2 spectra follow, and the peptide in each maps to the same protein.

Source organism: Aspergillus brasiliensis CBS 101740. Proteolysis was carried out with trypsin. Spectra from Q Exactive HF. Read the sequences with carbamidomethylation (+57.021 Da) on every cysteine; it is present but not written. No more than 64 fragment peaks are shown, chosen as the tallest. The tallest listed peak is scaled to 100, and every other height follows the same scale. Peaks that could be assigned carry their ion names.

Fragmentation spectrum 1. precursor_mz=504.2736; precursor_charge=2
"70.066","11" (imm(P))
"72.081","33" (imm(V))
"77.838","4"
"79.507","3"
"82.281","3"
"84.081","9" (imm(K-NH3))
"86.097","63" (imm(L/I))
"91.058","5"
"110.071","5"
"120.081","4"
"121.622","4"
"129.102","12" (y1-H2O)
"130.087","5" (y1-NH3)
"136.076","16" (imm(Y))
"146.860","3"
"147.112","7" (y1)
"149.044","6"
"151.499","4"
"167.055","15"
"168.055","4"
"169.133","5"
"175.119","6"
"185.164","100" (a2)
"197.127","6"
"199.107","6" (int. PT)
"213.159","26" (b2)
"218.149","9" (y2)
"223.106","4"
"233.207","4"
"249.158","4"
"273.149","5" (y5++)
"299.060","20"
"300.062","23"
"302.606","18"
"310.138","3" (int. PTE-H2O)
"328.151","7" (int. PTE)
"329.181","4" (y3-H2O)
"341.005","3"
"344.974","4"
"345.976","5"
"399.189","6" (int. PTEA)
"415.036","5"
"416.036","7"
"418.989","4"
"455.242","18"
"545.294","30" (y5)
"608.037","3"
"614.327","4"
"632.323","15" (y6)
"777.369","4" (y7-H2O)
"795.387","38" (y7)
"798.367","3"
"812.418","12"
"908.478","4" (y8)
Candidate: VIYSPTEAK (99%)

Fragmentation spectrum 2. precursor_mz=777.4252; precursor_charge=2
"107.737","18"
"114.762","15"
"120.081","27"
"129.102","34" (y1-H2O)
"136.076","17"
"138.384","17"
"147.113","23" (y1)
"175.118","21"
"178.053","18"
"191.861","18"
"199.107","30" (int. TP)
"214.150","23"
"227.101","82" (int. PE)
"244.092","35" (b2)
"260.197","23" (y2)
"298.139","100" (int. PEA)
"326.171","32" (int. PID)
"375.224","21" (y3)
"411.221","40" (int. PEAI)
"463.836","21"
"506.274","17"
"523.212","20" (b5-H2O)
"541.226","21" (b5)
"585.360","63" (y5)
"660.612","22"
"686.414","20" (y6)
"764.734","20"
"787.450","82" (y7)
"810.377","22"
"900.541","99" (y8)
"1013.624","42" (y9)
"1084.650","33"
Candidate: ENPEAIITTPIDIK (99%)

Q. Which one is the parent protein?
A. Succinate--CoA ligase [ADP-forming] subunit beta, mitochondrial (ASPBRDRAFT_165149, A0A1L9UZ11).

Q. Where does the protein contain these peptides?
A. VIYSPTEAK (101-109), ENPEAIITTPIDIK (178-191).

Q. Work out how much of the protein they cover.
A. Sequence coverage is 5% (23 of 443 residues).